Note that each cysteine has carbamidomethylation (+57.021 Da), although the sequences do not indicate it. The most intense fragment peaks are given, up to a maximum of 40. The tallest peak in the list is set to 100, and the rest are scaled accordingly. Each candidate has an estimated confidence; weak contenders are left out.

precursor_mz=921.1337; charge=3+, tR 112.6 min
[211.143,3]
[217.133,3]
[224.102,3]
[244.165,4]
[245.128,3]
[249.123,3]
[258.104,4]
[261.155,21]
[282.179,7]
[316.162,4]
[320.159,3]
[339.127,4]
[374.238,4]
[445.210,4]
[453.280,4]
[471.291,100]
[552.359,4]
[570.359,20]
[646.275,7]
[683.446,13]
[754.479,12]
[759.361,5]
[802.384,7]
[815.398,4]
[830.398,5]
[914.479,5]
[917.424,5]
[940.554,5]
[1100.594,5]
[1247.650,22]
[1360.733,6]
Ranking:
* DGTTFAAIAADAGTNPFAEWALVPLGGK, fairly confident, 90%
PTMs: none
Calculated monoisotopic mass: 2760.3759 Da
Error: +1.2 ppm
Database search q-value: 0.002
Protein: Uncharacterized protein (PANT1444_LOCUS8222, A0A7S0EJE5)
Protein positions: 108-135
Organism: Phaeocystis antarctica
Observed mass: 2760.379 Da
Order not shown by the fragments: D1-E19, G26-K28
Fragment annotation: 211.143 is int PL, 217.133 is int PF-CO, 245.128 is int PF, 249.123 is int TF, 261.155 is y3, 316.162 is int PFA, 320.159 is int TFA, 374.238 is y4, 445.210 is int PFAE, 471.291 is y5, 570.359 is y6, 646.275 is b7-H2O, 683.446 is y7, 754.479 is y8, 759.361 is b8-H2O, 830.398 is b9-H2O, 940.554 is y9

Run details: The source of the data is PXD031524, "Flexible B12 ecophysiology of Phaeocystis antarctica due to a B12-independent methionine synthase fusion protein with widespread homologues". organism=Phaeocystis antarctica. Enzyme: trypsin. The spectra were recorded on Q Exactive.